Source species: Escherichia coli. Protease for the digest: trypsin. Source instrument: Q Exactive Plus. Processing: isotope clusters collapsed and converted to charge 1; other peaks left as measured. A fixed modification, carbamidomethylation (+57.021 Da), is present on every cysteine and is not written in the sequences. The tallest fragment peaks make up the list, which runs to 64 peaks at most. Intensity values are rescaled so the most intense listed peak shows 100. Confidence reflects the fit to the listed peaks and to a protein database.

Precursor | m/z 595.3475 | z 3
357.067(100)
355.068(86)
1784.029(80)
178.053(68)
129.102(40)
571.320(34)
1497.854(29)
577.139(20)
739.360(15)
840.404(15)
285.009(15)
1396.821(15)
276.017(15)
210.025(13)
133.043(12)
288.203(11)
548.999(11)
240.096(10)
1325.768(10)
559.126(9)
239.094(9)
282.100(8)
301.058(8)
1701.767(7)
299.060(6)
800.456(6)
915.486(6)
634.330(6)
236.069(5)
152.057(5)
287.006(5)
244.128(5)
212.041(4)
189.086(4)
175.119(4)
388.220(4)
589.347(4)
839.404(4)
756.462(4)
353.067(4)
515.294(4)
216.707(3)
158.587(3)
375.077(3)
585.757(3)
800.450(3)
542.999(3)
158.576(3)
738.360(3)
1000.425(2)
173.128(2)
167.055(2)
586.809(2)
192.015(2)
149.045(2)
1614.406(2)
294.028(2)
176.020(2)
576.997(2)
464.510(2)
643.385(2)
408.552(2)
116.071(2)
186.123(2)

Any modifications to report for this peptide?
None to report.

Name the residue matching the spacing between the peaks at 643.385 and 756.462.
Here the gap is 113.077, a match for leucine or isoleucine (L/I) with its residue mass of 113.084.

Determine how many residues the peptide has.
A total of 17 residues.

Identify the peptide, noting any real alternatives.
TGKTAAILLDTKGPEIR (prob. 99%)

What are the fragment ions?
175.119 -> y1, 288.203 -> y2, 571.320 -> y5, 800.456 -> y7, 915.486 -> y8, 1325.768 -> y12, 1396.821 -> y13, 1497.854 -> y14, 388.220 -> b4, 643.385 -> b7, 756.462 -> b8, 589.347 -> p-H2O+++, 1784.029 -> p

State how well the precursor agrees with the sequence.
The error is +0.2 ppm, given a calculated m/z of 595.3474.

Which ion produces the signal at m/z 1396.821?
That peak, m/z 1396.821, is y13: the last 13 residues (AAILLDTKGPEIR), charge 1+.